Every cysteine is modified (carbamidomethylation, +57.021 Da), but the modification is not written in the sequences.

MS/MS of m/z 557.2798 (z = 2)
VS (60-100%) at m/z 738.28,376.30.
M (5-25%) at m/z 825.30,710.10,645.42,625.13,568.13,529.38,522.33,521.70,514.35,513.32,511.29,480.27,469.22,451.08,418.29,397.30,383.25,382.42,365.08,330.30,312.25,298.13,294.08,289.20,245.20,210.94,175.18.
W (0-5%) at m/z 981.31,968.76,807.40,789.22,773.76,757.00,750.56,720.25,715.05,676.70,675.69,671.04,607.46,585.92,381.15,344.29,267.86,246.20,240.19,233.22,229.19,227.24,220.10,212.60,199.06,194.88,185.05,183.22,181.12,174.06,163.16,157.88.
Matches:
1. (pyro)-QIDEVGLSNR - 0.99
Modifications: cyclisation to pyroglutamate on the N-terminus
Molecular formula: C46H76N14O18
Explained intensity: 60%
Cleavages seen: 6 of 9
From protein: DNA-binding transcriptional activator AdeR (adeR, P71073)
Species: Bacillus subtilis
Annotated peaks: 175.18 y1, 289.20 y2, 376.30 y3, 645.42 y6, 469.22 b4, 568.13 b5, 625.13 b6, 738.28 b7, 825.30 b8, 529.38 y5-17, 451.08 b4-18, 720.25 b7-18, 312.25 a3

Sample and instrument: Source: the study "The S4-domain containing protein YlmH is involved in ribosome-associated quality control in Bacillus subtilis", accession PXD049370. Organism(s): Bacillus subtilis subsp. subtilis str. 168. Conditions of this sample: strain: 168; material: cells; medium: LB; extract: anti-FLAG affinity pull-down, in-gel tryptic digest. Protease: trypsin. Spectra from Q Exactive Plus. Expect fragment mass errors of up to 0.5 m/z.